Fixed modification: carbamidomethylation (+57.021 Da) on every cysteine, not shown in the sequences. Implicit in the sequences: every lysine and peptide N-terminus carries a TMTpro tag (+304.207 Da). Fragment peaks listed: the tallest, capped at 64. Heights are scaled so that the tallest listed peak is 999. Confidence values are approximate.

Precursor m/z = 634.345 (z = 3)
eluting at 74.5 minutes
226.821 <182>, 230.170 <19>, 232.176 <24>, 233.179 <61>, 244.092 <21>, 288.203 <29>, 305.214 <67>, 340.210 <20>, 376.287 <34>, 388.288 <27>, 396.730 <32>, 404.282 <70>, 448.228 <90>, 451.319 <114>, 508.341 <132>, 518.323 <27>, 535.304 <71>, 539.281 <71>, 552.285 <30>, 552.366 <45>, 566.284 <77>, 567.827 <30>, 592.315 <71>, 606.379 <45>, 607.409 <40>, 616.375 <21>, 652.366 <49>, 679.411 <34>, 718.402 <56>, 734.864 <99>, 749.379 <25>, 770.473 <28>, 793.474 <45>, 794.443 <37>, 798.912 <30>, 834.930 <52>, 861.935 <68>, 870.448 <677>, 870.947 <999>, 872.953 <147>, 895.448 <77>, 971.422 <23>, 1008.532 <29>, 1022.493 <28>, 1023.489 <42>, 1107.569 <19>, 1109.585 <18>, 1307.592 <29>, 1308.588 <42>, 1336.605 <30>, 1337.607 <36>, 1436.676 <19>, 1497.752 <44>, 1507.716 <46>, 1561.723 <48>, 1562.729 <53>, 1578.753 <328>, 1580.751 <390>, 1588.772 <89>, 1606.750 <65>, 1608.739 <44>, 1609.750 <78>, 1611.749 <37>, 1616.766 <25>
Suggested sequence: VNAEYVEAFTK plus a sodium ion in place of a proton (+21.982 Da), site not determined, 30%; alternatively something unlisted, 70%
Marked peaks:
ion	m/z
y1	451.319
y2	552.366
y4	770.473
y7(2+)	592.315
y10	1497.752
y10(2+)	749.379
b1	404.282
b2	518.323
b4	718.402
a1	376.287
cleaved tag	305.214

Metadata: The digestion used trypsin. MS used: Orbitrap Fusion Lumos.